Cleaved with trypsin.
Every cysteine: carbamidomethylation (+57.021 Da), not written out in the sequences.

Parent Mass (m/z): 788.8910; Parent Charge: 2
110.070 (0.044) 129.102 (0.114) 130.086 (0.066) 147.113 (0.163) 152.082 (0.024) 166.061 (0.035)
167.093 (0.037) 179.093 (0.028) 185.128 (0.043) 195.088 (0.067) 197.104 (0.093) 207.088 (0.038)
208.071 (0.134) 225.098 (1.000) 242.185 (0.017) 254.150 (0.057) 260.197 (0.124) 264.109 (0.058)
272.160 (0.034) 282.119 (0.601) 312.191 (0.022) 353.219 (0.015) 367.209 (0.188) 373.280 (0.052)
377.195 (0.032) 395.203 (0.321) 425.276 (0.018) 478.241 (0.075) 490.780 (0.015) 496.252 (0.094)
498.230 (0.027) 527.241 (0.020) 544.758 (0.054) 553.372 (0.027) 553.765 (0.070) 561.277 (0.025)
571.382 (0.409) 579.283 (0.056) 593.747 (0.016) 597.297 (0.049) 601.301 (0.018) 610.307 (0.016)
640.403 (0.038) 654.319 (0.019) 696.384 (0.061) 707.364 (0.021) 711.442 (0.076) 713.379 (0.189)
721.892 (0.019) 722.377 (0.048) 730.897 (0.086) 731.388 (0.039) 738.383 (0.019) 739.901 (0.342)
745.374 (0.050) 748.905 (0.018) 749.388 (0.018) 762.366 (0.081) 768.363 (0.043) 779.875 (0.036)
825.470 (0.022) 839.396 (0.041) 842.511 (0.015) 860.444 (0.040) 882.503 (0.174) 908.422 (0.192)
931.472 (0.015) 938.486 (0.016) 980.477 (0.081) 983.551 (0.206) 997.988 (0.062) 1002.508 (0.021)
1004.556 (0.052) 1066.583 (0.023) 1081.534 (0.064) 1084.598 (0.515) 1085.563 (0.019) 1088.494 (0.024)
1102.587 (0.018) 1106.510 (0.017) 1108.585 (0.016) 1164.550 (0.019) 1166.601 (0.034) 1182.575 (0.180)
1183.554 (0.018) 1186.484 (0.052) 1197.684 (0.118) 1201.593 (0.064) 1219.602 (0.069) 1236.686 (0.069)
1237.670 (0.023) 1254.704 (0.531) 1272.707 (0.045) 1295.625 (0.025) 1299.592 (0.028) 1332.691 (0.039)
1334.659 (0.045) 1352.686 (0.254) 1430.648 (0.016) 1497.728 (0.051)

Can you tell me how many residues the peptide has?
Number of residues: 15.

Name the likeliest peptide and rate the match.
{"SHGITTGNAS[Phospho]PTLIK": "99%"}

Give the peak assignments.
147.113 → y(1) +K
260.197 → y(2) +I
373.280 → y(3) +L
571.382 → y(5) +PT
738.383 → y(6) +S[Phospho]
980.477 → y(9) +GNA
1081.534 → y(10) +T
1182.575 → y(11) +T
1352.686 → y(13) +GI
745.374 → y(14)^2 +H
225.098 → b(2) +SH
282.119 → b(3) +G
395.203 → b(4) +I
496.252 → b(5) +T
597.297 → b(6) +T
654.319 → b(7) +G
768.363 → b(8) +N
839.396 → b(9) +A
129.102 → y(1)-H2O
130.086 → y(1)-NH3
242.185 → y(2)-H2O
553.372 → y(5)-H2O
640.403 → y(6)-H3PO4
711.442 → y(7)-H3PO4
882.503 → y(9)-H3PO4
983.551 → y(10)-H3PO4
1084.598 → y(11)-H3PO4
1197.684 → y(12)-H3PO4
1254.704 → y(13)-H3PO4
1334.659 → y(13)-H2O
696.384 → y(14)-H3PO4^2
207.088 → b(2)-H2O
264.109 → b(3)-H2O
377.195 → b(4)-H2O
478.241 → b(5)-H2O
579.283 → b(6)-H2O
908.422 → b(10)-H3PO4
1106.510 → b(12)-H3PO4
1186.484 → b(12)-H2O
553.765 → b(12)-H3PO4^2
593.747 → b(12)-H2O^2
1219.602 → b(13)-H3PO4
610.307 → b(13)-H3PO4^2
1332.691 → b(14)-H3PO4
197.104 → a(2)
367.209 → a(4)
739.901 → precursor-H3PO4^2
779.875 → precursor-H2O^2
167.093 → int. HG-CO
195.088 → int. HG
254.150 → int. GIT-H2O
272.160 → int. GIT
312.191 → int. PTL
425.276 → int. PTLI
110.070 → H immonium

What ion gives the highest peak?
The ion observed at m/z 225.098 is b(2). It represents the first 2 residues (SH), charge 1+.

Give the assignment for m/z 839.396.
m/z 839.396 is assigned as b(9), that is, the first 9 residues (SHGITTGNA), charge 1+.

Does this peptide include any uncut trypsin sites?
No, none.